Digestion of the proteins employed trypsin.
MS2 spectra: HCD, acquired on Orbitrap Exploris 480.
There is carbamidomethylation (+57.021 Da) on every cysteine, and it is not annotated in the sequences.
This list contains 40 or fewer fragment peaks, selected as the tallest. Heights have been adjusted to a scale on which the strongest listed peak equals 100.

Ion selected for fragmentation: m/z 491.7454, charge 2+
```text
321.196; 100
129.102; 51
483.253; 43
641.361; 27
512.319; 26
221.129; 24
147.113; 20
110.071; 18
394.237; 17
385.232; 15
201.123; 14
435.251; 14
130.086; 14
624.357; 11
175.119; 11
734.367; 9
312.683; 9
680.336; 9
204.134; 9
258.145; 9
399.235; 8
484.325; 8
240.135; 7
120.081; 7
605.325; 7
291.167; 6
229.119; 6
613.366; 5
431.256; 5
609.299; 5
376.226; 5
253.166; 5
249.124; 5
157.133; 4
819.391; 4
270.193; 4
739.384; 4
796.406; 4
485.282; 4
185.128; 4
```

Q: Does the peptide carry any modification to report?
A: No modification to report.

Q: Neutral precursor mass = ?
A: From (m/z − 1.00728) × 2 we get 981.476 Da.

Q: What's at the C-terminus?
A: K, that is, lysine.

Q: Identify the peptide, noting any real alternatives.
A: TFESAGVSGK
How sure: high

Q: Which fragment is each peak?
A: y1 = 147.113, y2 = 204.134, y3 = 291.167, y7 = 605.325, y8 = 734.367, b2 = 249.124, y1-H2O = 129.102, y1-NH3 = 130.086, a2 = 221.129, immonium F = 120.081

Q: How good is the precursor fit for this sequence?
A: The mass error is -0.5 ppm, as the calculated m/z is 491.7456.

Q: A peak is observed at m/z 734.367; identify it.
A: At m/z 734.367: y8, corresponding to the last 8 residues (ESAGVSGK), charge 1+.

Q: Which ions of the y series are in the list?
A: y1, y2, y3, y7 and y8.